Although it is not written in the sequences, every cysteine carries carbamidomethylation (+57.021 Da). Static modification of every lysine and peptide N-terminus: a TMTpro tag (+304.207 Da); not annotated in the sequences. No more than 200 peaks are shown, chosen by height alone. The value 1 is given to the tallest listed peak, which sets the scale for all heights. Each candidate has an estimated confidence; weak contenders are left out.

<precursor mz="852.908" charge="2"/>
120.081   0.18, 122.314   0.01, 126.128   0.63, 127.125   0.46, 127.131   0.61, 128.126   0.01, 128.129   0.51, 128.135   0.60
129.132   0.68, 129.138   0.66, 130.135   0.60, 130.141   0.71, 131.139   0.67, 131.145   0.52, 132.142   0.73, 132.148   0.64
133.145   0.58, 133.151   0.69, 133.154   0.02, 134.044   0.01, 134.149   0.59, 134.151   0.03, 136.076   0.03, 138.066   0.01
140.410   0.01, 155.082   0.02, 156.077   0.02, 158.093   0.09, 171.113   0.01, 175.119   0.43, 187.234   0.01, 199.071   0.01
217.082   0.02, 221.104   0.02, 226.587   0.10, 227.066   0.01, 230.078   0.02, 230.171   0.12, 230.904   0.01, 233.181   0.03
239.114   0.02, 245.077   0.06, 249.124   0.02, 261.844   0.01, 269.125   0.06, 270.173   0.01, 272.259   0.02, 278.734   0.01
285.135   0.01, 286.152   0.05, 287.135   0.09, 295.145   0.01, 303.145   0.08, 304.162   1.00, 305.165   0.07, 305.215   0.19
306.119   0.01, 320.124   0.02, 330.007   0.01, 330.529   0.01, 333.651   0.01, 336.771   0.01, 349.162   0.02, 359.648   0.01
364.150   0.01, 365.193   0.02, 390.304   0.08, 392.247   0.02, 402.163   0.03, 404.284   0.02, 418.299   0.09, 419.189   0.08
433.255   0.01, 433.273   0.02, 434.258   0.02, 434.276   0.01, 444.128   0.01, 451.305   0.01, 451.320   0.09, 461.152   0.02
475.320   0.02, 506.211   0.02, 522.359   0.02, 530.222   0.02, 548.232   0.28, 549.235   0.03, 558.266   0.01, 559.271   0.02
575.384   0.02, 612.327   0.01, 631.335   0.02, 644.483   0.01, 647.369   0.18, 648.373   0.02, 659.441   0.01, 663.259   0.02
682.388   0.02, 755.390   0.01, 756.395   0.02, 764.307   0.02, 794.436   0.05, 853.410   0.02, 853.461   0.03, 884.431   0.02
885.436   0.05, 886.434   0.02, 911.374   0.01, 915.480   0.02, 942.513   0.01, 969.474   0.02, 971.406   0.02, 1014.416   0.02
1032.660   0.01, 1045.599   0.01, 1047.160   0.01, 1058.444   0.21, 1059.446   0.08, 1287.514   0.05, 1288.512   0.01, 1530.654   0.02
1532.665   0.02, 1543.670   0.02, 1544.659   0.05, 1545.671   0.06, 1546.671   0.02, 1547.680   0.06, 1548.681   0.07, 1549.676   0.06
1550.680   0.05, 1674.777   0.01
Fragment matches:
304.162,y2
132.142,reporter
130.141,reporter
133.151,reporter
129.132,reporter
131.139,reporter
129.138,reporter
132.148,reporter
126.128,reporter
127.131,reporter
130.135,reporter
128.135,reporter
134.149,reporter
133.145,reporter
131.145,reporter
128.129,reporter
127.125,reporter
175.119,y1
548.232,y4
1058.444,y8
305.215,cleaved tag
647.369,b4
120.081,immonium F
418.299,b1
158.093,y1-NH3
287.135,y2-NH3
1059.446,y8 isotope
419.189,y3
390.304,a1
305.165,y2 isotope
245.077,int(DE)
286.152,y2-H2O
794.436,b5
1287.514,y11
402.163,y3-NH3
134.151,reporter
549.235,y4 isotope
530.222,y4-H2O
663.259,y5
461.152,int(TDED)
475.320,b2
764.307,y6
230.078,int(GGD)
217.082,int(TD)
648.373,b4 isotope
249.124,int(FT)
133.154,reporter
320.124,int(GDF)
364.150,int(FTD)
295.145,int(FF)
227.066,int(DE-H2O)
911.374,y7
1288.512,y11 isotope
199.071,int(TD-H2O)
128.126,reporter
Proposed peptides:
- LGGDFFTDEDER | 99%
PTMs: only the fixed ones; Elemental formula: C68[13C]7H110N16[15N]2O27; Monoisotopic mass: 1703.7963 Da; Intensity explained: 88%; Organism: Rattus norvegicus; Order not fixed by the main ion series: G3-D4

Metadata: The sample is from Rattus norvegicus. The sample: material: whole brain. Peptides were generated by digestion with trypsin. Fragment spectra were generated by HCD and measured on Orbitrap Fusion.